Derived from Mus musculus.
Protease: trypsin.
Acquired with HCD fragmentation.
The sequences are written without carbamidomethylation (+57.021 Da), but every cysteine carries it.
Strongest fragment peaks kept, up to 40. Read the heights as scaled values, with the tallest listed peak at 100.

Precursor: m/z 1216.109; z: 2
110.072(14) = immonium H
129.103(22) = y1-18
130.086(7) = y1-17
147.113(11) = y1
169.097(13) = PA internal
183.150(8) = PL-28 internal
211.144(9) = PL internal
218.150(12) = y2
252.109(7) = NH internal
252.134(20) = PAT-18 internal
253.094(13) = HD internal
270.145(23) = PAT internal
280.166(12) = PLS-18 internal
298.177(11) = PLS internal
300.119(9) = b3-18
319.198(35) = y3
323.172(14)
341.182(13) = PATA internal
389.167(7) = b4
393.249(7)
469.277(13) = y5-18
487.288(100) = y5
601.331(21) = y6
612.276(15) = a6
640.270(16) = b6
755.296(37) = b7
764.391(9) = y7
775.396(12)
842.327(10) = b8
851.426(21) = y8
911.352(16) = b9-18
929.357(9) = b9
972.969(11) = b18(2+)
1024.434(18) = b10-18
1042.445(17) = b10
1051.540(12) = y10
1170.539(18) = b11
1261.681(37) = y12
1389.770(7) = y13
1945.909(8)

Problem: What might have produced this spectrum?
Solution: TSEANHDSSLKPLSISYNPATAK 99%

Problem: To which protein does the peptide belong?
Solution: Carbonic anhydrase 1 (Ca1, P13634), residues 36 to 58.

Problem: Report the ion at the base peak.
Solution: The peak at m/z 487.288 comes from y5, that is, the last 5 residues (PATAK), charge 1+.

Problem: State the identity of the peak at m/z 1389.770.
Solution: That peak, m/z 1389.770, is y13: the last 13 residues (KPLSISYNPATAK), charge 1+.